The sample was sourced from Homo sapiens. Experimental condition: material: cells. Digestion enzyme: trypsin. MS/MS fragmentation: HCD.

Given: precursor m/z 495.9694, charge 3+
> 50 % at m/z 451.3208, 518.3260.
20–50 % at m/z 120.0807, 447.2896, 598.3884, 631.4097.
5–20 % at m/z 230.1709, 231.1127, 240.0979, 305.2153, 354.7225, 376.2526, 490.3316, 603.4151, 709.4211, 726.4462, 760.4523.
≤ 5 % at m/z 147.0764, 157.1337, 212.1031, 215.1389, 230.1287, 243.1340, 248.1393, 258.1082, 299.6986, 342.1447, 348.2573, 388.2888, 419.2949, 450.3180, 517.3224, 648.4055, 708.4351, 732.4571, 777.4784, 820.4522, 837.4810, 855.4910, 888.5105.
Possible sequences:
- [+304.2071]-AAALEQFK[+304.2071], probability 0.99
Chemical formula: C56[13C]14H114N12[15N]4O18 | Matched intensity: 89% | Bonds covered: 7 of 7 | Observed mass: 1484.886 Da | Stretches of unproven order: none
Assignments:
ion	m/z
b3	518.3260
y1	451.3208
b4	631.4097
b2	447.2896
y2	598.3884
imm. F	120.0807
b5	760.4523
b1	376.2526
y3-NH3	709.4211
a3	490.3316
internal-EQ-H2O	240.0979
y3	726.4462
tag ion	305.2153
a4	603.4151
internal-LE	243.1340
y2²⁺	299.6986
b6	888.5105
a1	348.2573
a5	732.4571
internal-EQ	258.1082
a2	419.2949
internal-LE-CO	215.1389
y3-H2O	708.4351
y4-H2O	837.4810
y4	855.4910